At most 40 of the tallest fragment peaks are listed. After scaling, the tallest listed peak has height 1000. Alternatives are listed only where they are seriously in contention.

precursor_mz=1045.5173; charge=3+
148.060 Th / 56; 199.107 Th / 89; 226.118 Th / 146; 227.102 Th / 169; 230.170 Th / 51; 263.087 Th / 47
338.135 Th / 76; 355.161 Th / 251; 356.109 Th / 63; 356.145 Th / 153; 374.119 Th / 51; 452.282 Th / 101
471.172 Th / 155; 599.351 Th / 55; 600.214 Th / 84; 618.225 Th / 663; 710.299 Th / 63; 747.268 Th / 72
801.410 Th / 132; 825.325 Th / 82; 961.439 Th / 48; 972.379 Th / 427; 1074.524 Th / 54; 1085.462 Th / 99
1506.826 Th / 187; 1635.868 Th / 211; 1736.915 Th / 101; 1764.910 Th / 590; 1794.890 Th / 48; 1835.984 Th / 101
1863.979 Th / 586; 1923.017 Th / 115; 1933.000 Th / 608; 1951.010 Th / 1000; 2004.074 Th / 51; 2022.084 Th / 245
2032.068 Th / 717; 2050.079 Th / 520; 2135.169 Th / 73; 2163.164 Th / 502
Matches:
#1 (+304.21)-FFSDC(+57.02)LK(+304.21)EEVSVLPQEPEEDE (prob. 99%)
Elemental formula: C126[13C]14H214N26[15N]4O48S
Calculated monoisotopic mass: 3133.5299 Da
Mass error: +0.1 ppm
Matched intensity: 97%
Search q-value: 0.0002
Taxon: Rattus norvegicus
Neutral mass: 3133.530 Da
Annotated peaks: {"148.06": "y1", "199.11": "internal EP-28", "226.12": "internal PQ", "227.10": "internal EP", "263.09": "y2", "338.14": "internal EPE-18", "355.16": "internal PQE", "356.15": "internal EPE", "374.12": "y3-18", "452.28": "b1", "471.17": "internal PEED", "599.35": "b2", "600.21": "y5-18", "618.23": "y5", "710.30": "internal PQEPEE", "747.27": "y6", "801.41": "b4", "961.44": "b5", "972.38": "y8", "1074.52": "b6", "1085.46": "y9", "1506.83": "b7", "1635.87": "b8", "1736.92": "a9", "1764.91": "b9", "1835.98": "a10", "1863.98": "b10", "1923.02": "a11", "1933.00": "b11-18", "1951.01": "b11", "2022.08": "a12", "2032.07": "b12-18", "2050.08": "b12", "2135.17": "a13", "2163.16": "b13"}

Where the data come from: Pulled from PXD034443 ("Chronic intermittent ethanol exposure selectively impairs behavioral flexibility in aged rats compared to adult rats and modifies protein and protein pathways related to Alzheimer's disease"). Source organism: Rattus norvegicus. The sample: material: hippocampus; time: young adult (8 weeks old at start); tmt mix: ethanol gavage and water gavage rats; fraction: 23. Digested with trypsin. Instrument of acquisition: Q Exactive HF.